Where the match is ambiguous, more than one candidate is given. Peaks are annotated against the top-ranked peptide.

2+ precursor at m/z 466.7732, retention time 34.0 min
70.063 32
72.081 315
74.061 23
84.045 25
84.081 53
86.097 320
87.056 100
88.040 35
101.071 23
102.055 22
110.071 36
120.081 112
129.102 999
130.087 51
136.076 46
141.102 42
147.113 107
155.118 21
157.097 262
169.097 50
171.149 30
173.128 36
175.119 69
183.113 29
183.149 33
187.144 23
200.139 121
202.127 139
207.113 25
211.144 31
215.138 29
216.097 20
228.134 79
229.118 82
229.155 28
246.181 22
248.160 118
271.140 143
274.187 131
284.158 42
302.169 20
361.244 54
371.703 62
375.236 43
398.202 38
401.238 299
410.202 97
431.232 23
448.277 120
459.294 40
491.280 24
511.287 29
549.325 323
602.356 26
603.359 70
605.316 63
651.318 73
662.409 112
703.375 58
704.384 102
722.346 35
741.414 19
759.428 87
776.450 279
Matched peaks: Imm-V at 72.081 | Imm-T at 74.061 | Imm-K-NH3 at 84.081 | Imm-L/I at 86.097 | Imm-N at 87.056 | a2 at 129.102 | y1-NH3 at 130.087 | y1 at 147.113 | b2 at 157.097 | int LT-CO at 187.144 | int NL-CO at 200.139 | int LT at 215.138 | int NL at 228.134 | y2 at 248.160 | b3 at 271.140 | int LTS-H2O at 284.158 | int LTS at 302.169 | y3 at 361.244 | y4 at 448.277 | y5 at 549.325 | y6 at 662.409 | y7-NH3 at 759.428 | y7 at 776.450
What it could be:
#1 GVNLTSLTK | near certain, 99%
Chemical formula: C40H73N11O14
Monoisotopic mass: 931.5338 Da
Error: -2.1 ppm
Matched intensity: 63%
Bonds covered: 7 of 8
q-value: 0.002
Protein: DNA sliding clamp PCNA (SMACR_04881, A0A8S8ZZH9)
Location: 69-77
Observed mass: 931.532 Da
Termini: one end was not made by the enzyme

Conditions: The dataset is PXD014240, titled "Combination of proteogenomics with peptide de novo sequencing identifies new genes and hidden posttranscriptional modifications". Sample origin: Sordaria macrospora. Sample conditions: strain: R19027 (wild type); genotype: wild type; genome: PRJNA391581; material: mycelium; time: 7 days; medium: BMM liquid medium; method: trypsin digestion, pH 8. Proteins were digested with trypsin.